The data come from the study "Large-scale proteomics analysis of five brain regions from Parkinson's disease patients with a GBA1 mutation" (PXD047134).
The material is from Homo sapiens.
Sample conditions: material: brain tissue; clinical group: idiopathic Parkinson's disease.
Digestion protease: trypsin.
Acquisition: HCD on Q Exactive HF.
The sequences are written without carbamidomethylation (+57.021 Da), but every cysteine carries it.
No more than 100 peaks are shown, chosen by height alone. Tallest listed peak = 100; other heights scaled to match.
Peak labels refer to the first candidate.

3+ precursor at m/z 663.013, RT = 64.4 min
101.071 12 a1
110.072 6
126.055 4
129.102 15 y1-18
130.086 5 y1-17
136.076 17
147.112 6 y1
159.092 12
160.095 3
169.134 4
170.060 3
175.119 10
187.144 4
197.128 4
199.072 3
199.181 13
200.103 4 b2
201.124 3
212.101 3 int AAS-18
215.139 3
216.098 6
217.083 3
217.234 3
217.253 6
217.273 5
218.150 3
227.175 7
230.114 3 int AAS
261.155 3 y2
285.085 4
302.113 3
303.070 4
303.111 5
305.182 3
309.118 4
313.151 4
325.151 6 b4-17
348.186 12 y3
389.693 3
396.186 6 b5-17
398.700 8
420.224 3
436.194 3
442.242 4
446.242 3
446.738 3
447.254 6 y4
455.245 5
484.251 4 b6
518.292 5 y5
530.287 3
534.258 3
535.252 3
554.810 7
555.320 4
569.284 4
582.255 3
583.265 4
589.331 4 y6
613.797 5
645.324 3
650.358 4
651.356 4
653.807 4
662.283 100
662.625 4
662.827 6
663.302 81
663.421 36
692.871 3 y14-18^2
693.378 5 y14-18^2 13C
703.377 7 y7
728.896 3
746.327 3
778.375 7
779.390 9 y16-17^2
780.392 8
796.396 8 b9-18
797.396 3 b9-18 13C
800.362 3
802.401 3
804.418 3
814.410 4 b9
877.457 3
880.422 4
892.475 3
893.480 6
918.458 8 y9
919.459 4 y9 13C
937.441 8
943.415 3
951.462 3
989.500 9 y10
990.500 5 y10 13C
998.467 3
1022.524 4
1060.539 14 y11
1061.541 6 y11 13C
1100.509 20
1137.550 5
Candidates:
  QAAAAATQTIAASQNAAVSNK (confidence 99%)
PTMs: none
Chemical formula: C81H139N27O31
Bond coverage: 13 of 20
Protein's organism: Homo sapiens
Order taken from the database: Q1-A2, T7-T9, S13-Q14